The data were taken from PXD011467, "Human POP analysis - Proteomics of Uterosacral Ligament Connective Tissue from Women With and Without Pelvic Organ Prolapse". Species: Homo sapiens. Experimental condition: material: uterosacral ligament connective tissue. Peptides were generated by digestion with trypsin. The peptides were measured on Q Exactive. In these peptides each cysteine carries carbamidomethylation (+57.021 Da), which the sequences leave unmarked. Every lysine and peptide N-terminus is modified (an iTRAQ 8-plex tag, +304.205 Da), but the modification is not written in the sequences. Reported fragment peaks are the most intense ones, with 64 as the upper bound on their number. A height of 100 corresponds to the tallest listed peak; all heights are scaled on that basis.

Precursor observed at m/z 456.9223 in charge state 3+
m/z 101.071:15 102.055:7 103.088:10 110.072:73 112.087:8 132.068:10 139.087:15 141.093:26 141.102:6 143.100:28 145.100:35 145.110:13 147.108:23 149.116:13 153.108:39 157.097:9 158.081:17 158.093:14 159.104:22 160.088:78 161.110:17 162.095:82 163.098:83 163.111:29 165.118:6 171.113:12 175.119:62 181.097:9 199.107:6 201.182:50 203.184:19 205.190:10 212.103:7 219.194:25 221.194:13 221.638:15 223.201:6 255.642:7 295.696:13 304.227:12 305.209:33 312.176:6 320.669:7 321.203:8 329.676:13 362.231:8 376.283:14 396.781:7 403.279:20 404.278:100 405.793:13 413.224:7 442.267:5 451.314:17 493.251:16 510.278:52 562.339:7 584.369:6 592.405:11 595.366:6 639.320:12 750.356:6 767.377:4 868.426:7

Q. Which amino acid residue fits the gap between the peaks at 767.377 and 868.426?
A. The gap is 101.049, which matches threonine (T), residue mass 101.048.

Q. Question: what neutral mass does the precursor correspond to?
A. Using (m/z − 1.00728) × 3, the mass is 1367.745 Da.

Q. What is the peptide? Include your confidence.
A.
1. VPTQEPTHR - 0.99

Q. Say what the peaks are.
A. immonium Q = 101.07, immonium E = 102.06, immonium H = 110.07, immonium R-NH3 = 112.09, y1-NH3 = 158.09, y1 = 175.12, y4++ = 255.64, cleaved tag = 305.21, y2 = 312.18, a1 = 376.28, b1 = 404.28, y3 = 413.22, y4-NH3 = 493.25, y4 = 510.28, b3-H2O = 584.37, y5 = 639.32, y6-NH3 = 750.36, y6 = 767.38, y7 = 868.43

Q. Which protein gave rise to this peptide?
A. KN motif and ankyrin repeat domain-containing protein 2 (KANK2, Q63ZY3), residues 447 to 455.

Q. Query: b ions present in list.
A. b1.

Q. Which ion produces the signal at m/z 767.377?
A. mz=767.377; ion=y6; description=the last 6 residues (QEPTHR), charge 1+